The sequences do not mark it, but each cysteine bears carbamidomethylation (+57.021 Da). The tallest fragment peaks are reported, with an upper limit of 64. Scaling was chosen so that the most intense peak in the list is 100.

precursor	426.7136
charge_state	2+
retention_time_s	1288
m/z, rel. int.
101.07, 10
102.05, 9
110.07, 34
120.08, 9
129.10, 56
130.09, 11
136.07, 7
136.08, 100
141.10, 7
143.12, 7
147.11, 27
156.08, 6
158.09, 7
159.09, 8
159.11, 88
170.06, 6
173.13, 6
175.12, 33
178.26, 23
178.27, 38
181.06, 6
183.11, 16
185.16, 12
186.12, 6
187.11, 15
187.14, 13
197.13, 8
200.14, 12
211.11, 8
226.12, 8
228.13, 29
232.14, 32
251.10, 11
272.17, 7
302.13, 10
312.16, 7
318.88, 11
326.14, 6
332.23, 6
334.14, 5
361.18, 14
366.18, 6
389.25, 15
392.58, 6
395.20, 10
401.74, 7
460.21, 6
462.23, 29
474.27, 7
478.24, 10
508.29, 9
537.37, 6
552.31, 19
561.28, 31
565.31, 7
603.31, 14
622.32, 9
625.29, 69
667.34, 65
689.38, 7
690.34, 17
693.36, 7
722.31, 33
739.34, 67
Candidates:
#1 INYTEGR (99%)
Calculated mass: 851.4137 Da
Matched intensity: 37%
From protein: Glucose-6-phosphate isomerase (GPI, A0A2I3NEH6)
Residues: 129-135
Residues the ladder does not order: none
Annotation:
175.12 y1
232.14 y2
361.18 y3
462.23 y4
625.29 y5
739.34 y6
228.13 b2
158.09 y1-NH3
722.31 y6-NH3
211.11 b2-NH3
200.14 a2
102.05 imm E
136.08 imm Y

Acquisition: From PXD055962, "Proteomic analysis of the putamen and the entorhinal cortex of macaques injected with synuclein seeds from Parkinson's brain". Experimental condition: organism: Papio (baboon). Digestion: trypsin. The fragmentation method was HCD, and the measurements were made on Orbitrap Fusion Lumos.